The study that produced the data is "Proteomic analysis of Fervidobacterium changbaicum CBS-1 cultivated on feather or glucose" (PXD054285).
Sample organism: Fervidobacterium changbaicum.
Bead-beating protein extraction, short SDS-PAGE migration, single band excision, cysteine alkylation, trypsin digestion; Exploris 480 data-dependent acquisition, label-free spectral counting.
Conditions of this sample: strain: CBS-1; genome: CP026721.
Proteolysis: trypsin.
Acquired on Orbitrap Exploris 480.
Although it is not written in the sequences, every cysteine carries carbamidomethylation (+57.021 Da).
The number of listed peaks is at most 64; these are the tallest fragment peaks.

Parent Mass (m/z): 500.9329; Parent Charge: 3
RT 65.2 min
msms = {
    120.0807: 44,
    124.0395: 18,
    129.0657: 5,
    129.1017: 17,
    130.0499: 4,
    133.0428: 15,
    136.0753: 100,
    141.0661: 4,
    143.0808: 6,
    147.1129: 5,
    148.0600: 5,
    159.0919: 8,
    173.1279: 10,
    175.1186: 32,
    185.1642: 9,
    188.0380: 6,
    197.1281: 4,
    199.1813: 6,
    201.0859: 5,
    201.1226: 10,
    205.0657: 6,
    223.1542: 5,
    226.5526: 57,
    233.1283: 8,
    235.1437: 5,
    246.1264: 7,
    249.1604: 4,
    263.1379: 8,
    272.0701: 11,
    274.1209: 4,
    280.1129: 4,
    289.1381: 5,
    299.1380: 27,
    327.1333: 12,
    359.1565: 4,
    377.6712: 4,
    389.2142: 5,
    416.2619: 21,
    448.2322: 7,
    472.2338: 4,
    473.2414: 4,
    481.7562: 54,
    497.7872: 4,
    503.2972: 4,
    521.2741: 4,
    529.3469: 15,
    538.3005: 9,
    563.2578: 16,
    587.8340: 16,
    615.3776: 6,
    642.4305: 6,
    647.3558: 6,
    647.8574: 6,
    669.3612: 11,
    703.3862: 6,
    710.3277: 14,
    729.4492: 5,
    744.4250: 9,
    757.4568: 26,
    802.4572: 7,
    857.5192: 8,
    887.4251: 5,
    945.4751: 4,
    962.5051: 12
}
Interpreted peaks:
m/z 175.1186: y1
m/z 962.5051: y7
m/z 481.7562: y7²⁺
m/z 538.3005: y8²⁺
m/z 587.8340: y9²⁺
m/z 669.3612: y10²⁺
m/z 327.1333: b2
m/z 945.4751: y7-NH3
m/z 473.2414: y7-NH3²⁺
m/z 521.2741: b4-H2O
m/z 299.1380: a2
m/z 136.0753: immonium Y
Suggested sequence: YYVIPYIEERR
Assignment confidence: 99%
Other candidates: none
PTMs: none
Molecular formula: C71H105N17O19
Error: -0.3 ppm
Intensity explained: 37%
Measured neutral mass: 1499.777 Da
Stretches of unproven order: P5-R10